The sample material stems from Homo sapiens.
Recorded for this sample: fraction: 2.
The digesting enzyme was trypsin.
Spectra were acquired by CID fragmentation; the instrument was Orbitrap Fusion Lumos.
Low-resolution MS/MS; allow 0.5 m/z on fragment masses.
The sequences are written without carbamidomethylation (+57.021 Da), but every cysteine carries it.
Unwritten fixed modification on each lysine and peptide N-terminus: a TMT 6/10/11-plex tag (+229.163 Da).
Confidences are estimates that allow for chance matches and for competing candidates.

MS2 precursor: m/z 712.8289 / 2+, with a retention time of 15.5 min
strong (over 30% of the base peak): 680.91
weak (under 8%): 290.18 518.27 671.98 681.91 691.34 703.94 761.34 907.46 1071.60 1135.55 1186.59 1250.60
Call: GM(+15.99)TENEVEDR, probability 0.90
PTMs: oxidation on M2
Calculated monoisotopic mass: 1423.6452 Da
Mass error: -1.4 ppm
Explained intensity: 11%
Cleavages seen: 3 of 9
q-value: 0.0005
Protein: Cullin-2 (CUL2, Q13617)
What each peak is: 1250.60 (b9+), 703.94 (precursor-H2O++), 1135.55 (b8+), 907.46 (b6+), 290.18 (y2+), 518.27 (y4+)